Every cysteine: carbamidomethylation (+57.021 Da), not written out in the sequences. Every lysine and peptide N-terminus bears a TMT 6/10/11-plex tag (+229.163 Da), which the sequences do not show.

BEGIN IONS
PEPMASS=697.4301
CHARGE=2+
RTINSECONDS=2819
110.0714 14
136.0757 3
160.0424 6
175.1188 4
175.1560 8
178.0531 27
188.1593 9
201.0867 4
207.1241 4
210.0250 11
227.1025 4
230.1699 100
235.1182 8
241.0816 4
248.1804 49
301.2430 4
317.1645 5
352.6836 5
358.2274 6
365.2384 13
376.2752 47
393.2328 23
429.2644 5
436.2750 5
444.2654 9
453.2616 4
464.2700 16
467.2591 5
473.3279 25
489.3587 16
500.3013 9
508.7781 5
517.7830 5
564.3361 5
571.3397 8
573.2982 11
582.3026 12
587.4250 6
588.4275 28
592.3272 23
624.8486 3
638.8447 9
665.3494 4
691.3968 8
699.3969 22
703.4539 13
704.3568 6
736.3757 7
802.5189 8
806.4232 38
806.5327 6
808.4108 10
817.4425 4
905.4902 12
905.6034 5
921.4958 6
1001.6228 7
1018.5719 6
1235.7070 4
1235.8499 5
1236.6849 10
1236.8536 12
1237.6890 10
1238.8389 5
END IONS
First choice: YAQVDVIK - probable, 90%
Formula: C59[13C]8H110N12[15N]2O17
Error: +5.3 ppm
Bond coverage: 7 of 7
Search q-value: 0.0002
Neutral mass: 1392.846 Da
Peak assignments:
ion	m/z
Y immonium	136.08
tag ion	230.17
a1+	365.24
y1+	376.28
b1+	393.23
a2+	436.28
b2+	464.27
y2+	489.36
a3+	564.34
y3+	588.43
b3+	592.33
b4+	691.40
y4+	703.45
y5+	802.52
b5+	806.42
b6+	905.49
y7+	1001.62
b7+	1018.57

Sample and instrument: The digestion used trypsin.